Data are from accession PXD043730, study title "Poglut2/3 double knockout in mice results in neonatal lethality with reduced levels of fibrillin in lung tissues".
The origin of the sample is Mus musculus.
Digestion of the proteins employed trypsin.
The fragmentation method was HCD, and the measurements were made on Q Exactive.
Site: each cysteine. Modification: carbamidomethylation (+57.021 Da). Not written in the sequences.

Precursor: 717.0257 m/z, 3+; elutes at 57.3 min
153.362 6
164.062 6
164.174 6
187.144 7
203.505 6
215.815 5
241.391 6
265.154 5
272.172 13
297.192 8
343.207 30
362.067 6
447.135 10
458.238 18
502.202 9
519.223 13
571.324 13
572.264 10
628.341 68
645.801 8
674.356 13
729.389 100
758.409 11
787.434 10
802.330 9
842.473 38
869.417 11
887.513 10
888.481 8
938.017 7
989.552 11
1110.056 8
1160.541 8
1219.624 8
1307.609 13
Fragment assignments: 272.172 y2 +PR | 343.207 y3 +A | 458.238 y4 +D | 571.324 y5 +L | 628.341 y6 +G | 729.389 y7 +T | 842.473 y8 +I | 989.552 y9 +F | 1219.624 y11 +ET | 674.356 y12^2 +K | 758.409 y14^2 +PA | 802.330 b8 | 1160.541 b11 +KET | 1307.609 b12 +F | 502.202 b5-H2O | 572.264 b11-NH3^2 | 297.192 internal-PAK
Sequence: VDM[+15.9949]ASNPAKETFITGLDAPR
Estimated probability: 0.99
Next best: nothing close
Theoretical neutral mass: 2148.0521 Da | Matched intensity: 73% | Protein match: Tenascin (Tnc, Q80YX1) | Protein positions: 878-897 | Order not shown by the fragments: V1-N6, P7-A8, E10-T11, P19-R20